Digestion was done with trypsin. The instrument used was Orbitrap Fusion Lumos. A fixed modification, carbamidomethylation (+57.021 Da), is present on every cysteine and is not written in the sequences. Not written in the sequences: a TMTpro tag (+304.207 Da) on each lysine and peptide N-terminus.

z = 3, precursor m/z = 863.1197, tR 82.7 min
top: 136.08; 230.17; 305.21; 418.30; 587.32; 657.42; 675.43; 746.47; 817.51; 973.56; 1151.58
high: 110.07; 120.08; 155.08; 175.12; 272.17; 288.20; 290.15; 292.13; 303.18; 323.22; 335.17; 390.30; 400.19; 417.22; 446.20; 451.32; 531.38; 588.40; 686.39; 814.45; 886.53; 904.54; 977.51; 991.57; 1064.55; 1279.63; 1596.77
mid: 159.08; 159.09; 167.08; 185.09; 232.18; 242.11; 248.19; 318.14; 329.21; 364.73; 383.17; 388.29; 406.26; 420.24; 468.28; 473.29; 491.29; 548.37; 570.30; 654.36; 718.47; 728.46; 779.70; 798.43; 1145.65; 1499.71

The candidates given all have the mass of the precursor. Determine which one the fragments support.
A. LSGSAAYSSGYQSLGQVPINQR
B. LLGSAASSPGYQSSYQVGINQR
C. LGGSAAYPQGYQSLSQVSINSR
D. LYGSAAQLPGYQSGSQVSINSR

Best fit: B
b and y ions matched: 4 for A, 21 for B, 2 for C and 2 for D.

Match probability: 99%
Assigned peaks:
136.08: immonium Y
155.08: PG internal
159.08: SA internal
167.08: SP-H2O internal
175.12: y1
185.09: SP internal
242.11: SPG internal
292.13: YQ internal
303.18: y2
305.21: intact tag
318.14: PGY internal
390.30: a1
400.19: y3-NH3
417.22: y3
418.30: b1
446.20: PGYQ internal
531.38: b2
570.30: y5-NH3
587.32: y5
588.40: b3
657.42: b4-H2O
675.43: b4
686.39: y6
718.47: a5
728.46: b5-H2O
746.47: b5
814.45: y7
817.51: b6
886.53: b7-H2O
904.54: b7
973.56: b8-H2O
977.51: y8
991.57: b8
1064.55: y9
1145.65: b10
1151.58: y10
1279.63: y11
1499.71: y13
1596.77: y14